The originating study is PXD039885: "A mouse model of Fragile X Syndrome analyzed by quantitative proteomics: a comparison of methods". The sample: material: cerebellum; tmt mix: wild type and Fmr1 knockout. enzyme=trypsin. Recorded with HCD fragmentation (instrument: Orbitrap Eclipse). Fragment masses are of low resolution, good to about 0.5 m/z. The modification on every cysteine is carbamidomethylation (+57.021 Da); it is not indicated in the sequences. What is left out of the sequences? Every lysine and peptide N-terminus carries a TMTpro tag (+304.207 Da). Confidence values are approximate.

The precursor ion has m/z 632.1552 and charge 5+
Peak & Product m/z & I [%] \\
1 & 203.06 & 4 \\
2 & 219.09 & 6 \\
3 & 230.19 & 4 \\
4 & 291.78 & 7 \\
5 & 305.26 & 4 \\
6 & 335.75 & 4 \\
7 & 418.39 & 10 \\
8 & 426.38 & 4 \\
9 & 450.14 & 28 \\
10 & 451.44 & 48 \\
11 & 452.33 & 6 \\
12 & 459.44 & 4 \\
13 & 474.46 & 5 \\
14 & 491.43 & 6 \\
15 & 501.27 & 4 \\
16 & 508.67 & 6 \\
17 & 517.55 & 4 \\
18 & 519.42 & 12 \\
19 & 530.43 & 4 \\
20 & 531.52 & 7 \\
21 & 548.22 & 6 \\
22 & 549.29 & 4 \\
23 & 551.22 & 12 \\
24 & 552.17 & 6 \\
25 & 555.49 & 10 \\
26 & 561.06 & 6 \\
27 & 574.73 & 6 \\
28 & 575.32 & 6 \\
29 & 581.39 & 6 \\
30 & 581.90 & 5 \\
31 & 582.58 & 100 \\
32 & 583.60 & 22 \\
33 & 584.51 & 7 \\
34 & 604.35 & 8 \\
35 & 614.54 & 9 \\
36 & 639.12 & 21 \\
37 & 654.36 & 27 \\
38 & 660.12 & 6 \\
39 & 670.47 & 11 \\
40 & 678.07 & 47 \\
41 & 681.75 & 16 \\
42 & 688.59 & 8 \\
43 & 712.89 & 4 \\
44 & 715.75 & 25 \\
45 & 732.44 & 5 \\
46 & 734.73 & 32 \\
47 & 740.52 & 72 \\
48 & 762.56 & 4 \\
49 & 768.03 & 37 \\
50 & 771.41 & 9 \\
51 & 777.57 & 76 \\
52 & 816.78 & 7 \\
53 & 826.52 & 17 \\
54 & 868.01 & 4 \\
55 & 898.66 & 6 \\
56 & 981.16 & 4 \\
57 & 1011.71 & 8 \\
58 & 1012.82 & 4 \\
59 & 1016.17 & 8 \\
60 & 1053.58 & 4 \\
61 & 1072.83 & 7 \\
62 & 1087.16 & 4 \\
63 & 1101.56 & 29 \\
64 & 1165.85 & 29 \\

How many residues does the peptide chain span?
It contains 22 residues.

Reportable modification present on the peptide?
No, none to report.

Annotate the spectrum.
  582.58 y2
  777.57 b18^3
  451.44 y1
  678.07 b15^3
  734.73 b17^3
  1101.56 b17^2
  450.14 b5^2
  654.36 b14^3
  715.75 b16^3
  583.60 y2 iso1
  639.12 b8^2
  826.52 b19^3
  670.47 b3
  418.39 b1
  555.49 b2
  688.59 b9^2
  1011.71 b6
  1016.17 b15^2
  291.78 y2^2
  1072.83 b16^2
  452.33 y1 iso1
  898.66 b5
  1012.82 b6 iso1
  335.75 b3^2

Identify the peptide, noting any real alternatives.
LHDVELHQVAERVEALGQFVMK
Estimated confidence: high
Other candidates: none in contention

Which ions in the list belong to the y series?
y1 and y2.